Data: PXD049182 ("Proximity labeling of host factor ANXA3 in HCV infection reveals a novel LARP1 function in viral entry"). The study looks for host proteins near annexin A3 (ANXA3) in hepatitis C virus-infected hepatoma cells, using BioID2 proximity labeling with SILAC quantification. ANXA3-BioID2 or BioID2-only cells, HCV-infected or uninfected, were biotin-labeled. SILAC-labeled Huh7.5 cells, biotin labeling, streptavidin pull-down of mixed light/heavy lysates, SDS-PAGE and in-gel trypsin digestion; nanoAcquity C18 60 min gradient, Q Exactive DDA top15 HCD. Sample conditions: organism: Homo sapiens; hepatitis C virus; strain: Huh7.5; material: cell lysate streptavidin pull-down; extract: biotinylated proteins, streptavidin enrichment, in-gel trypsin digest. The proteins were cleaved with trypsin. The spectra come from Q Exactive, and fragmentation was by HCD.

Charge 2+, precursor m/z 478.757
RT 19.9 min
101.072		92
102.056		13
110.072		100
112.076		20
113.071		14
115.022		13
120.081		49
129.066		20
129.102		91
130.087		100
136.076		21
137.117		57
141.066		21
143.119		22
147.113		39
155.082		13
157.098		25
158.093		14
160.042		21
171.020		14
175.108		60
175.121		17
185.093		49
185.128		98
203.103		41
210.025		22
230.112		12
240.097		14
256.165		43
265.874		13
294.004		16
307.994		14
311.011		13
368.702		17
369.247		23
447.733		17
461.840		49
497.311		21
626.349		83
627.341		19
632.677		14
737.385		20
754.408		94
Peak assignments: y1 at 185.13 | y2 at 256.17 | y3 at 369.25 | y4 at 497.31 | y5 at 626.35 | y6 at 754.41 | b2 at 203.10 | y6-NH3 at 737.39 | y6-H2O²⁺ at 368.70 | b2-H2O at 185.09 | a2 at 175.11 | immonium Q at 101.07 | immonium E at 102.06
Peptide candidates: {"TTQEQLAR[Label:13C(6)15N(4)]": "secure"}
Monoisotopic mass: 955.4962 Da
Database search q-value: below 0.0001
Protein match: Ribosome-binding protein 1 (RRBP1, Q9P2E9)
Protein positions: 1376-1383
Stretches of unproven order: none